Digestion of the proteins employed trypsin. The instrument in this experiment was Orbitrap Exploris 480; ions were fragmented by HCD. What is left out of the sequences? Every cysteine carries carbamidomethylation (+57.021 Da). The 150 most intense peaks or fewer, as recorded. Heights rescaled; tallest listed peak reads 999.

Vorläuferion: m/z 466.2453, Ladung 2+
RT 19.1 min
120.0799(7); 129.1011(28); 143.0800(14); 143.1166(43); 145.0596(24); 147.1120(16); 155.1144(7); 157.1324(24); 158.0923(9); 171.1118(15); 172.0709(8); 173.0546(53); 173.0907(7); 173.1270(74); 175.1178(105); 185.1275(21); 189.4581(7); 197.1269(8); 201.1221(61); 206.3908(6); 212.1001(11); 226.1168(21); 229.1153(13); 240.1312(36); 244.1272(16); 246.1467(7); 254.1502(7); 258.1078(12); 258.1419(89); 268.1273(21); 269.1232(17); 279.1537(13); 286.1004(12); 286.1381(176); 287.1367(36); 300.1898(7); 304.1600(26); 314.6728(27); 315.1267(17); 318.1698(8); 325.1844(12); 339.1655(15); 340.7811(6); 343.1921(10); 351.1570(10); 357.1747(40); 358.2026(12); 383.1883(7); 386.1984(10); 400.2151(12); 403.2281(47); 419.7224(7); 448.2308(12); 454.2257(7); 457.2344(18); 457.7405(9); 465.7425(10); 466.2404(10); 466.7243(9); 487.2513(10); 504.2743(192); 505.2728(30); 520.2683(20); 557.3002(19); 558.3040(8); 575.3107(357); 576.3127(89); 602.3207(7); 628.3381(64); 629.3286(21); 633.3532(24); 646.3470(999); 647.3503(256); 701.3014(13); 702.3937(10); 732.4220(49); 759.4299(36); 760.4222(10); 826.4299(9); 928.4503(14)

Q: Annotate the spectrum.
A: 143.08 [internal AA], 143.12 [internal GI-CO], 145.06 [a2], 157.13 [internal IA-CO], 158.09 [y1-NH3], 171.11 [internal GI], 173.05 [b2], 173.09 [internal AT], 173.13 [internal TV-CO], 175.12 [y1], 185.13 [internal IA], 201.12 [internal TV], 229.12 [internal VE], 244.13 [y4-NH3^2], 258.14 [a3], 268.13 [b3-H2O], 279.15 [y5-H2O^2], 286.14 [b3], 287.14 [y2-NH3], 304.16 [y2], 314.67 [y6-H2O^2], 339.17 [b4-H2O], 357.17 [b4], 386.20 [y3-NH3], 400.22 [y8-NH3^2], 403.23 [y3], 457.23 [p-H2O^2], 457.74 [p-H2O^2 iso1], 466.24 [p^2], 487.25 [y4-NH3], 504.27 [y4], 505.27 [y4 iso1], 557.30 [y5-H2O], 558.30 [y5-H2O iso1], 575.31 [y5], 576.31 [y5 iso1], 646.35 [y6], 647.35 [y6 iso1], 759.43 [y7]

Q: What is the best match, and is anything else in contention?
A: DGIAATVER (almost certain, 99%)

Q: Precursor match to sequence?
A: The calculated m/z is 466.2458, so the error is -1.1 ppm.

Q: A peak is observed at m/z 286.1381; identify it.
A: The signal at m/z 286.1381 corresponds to b3, namely the first 3 residues (DGI), charge 1+.